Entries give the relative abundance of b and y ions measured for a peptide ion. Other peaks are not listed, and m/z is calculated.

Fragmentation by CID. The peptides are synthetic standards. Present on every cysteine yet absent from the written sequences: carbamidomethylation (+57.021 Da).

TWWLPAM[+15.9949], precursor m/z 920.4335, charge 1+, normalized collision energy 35
288.134: I = 4 b2
334.143: I = 100 y3
447.227: I = 24 y4
474.214: I = 19 b3
587.298: I = 24 b4
633.307: I = 24 y5
684.350: I = 15 b5
755.388: I = 17 b6
819.386: I = 1 y6

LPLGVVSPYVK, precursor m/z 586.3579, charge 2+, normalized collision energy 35
211.144: I = 13 b2
246.181: I = 4 y2
324.228: I = 11 b3
381.250: I = 7 b4
396.237: I = 1 y7++
409.245: I = 4 y3
480.318: I = 30 b5
481.289: I = 9 y9++
506.297: I = 12 y4
529.816: I = 100 y10++
579.386: I = 17 b6
593.329: I = 19 y5
666.419: I = 6 b7
692.398: I = 79 y6
791.466: I = 17 y7
848.488: I = 69 y8
926.535: I = 5 b9
961.572: I = 43 y9
1025.603: I = 14 b10
1058.625: I = 4 y10

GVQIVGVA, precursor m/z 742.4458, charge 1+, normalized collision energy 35
398.240: I = 3 b4
497.308: I = 10 b5
554.330: I = 6 b6
586.356: I = 1 y6
653.398: I = 100 b7

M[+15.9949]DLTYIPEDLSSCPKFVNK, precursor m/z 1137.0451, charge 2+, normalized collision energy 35
376.154: I = 1 b3
477.201: I = 1 b4
507.293: I = 1 y4
640.265: I = 4 b5
732.440: I = 5 y6
753.349: I = 10 b6
760.874: I = 3 y13++
817.416: I = 2 y14++
892.471: I = 2 y7
898.948: I = 2 y15++
949.472: I = 4 y16++
979.444: I = 2 b8
1006.014: I = 11 y17++
1063.527: I = 3 y18++
1063.992: I = 1 b18++
1066.535: I = 6 y9
1094.471: I = 5 b9
1179.619: I = 10 y10
1207.555: I = 1 b10
1294.587: I = 3 b11
1423.689: I = 1 y12
1520.741: I = 100 y13
1541.650: I = 3 b13
1633.825: I = 13 y14
1796.889: I = 5 y15
1897.936: I = 2 y16

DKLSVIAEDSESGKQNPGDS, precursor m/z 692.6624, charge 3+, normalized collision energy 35
357.213: I = 5 b3
375.151: I = 21 y4
445.204: I = 3 y9++
489.194: I = 4 y5
529.772: I = 2 b10++
543.314: I = 3 b5
594.293: I = 9 b11++
610.755: I = 2 y12++
617.253: I = 2 y6
637.809: I = 5 b12++
656.398: I = 6 b6
666.320: I = 2 b13++
675.276: I = 5 y13++
710.795: I = 3 y14++
727.435: I = 3 b7
730.367: I = 4 b14++
745.348: I = 2 y7
767.337: I = 3 y15++
794.397: I = 15 b15++
802.369: I = 5 y8
851.418: I = 100 b16++
856.477: I = 2 b8
889.401: I = 7 y9
899.945: I = 3 b17++
928.455: I = 15 b18++
971.504: I = 2 b9
985.969: I = 9 b19++
1187.579: I = 2 b11

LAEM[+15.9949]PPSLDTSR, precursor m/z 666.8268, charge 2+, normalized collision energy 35
314.171: I = 4 b3
363.199: I = 3 y3
388.201: I = 1 y7++
436.727: I = 21 y8++
461.206: I = 25 b4
478.226: I = 5 y4
510.245: I = 11 y9++
558.259: I = 2 b5
574.766: I = 12 y10++
591.310: I = 2 y5
610.285: I = 3 y11++
678.342: I = 2 y6
775.394: I = 9 y7
855.428: I = 3 b8
872.447: I = 100 y8
970.455: I = 2 b9
1019.483: I = 7 y9
1148.525: I = 2 y10